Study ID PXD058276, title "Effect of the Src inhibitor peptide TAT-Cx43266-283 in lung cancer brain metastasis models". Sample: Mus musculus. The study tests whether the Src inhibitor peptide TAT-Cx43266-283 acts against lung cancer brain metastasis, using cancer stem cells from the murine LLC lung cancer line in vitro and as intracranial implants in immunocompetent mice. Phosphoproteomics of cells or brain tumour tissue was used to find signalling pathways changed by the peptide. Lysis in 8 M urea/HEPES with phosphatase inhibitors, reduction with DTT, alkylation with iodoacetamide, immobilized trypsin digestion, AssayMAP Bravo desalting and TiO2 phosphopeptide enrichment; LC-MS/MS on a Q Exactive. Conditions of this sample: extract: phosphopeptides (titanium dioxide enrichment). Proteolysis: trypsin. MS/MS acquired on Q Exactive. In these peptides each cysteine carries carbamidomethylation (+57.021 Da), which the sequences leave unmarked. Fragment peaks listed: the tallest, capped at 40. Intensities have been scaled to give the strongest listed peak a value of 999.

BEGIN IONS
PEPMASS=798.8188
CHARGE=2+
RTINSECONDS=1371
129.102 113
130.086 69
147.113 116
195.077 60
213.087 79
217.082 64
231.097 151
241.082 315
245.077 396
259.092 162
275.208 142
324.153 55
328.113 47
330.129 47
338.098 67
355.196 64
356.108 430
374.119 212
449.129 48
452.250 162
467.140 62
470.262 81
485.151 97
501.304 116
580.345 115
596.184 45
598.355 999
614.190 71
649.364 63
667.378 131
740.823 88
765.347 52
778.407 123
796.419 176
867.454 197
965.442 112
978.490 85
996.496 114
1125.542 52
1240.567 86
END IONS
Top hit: EEDEEAES(+79.97)PPEKK - high, 99%
Chemical formula: C62H98N15O32P | Precursor error: -0.6 ppm | Explained intensity: 85% | Cleavages seen: 8 of 12 | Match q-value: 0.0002 | Observed mass: 1595.623 Da
Peak assignments: {"y5": 598.36, "b3-18": 356.11, "int. ED": 245.08, "b2-18": 241.08, "b3": 374.12, "y8-98": 867.45, "y7-98": 796.42, "int. PPEK": 452.25, "b2": 259.09, "a2": 231.10, "y2": 275.21, "y6-98": 667.38, "y1": 147.11, "y4": 501.30, "y5-18": 580.35, "y9-98": 996.50, "y1-18": 129.10, "y8": 965.44, "b4-18": 485.15, "y11-98": 1240.57, "b5-18": 614.19, "y1-17": 130.09, "int. ED-28": 217.08, "int. PEK": 355.20, "int. PPE": 324.15, "y10-98": 1125.54, "y6": 765.35, "int. EEA": 330.13}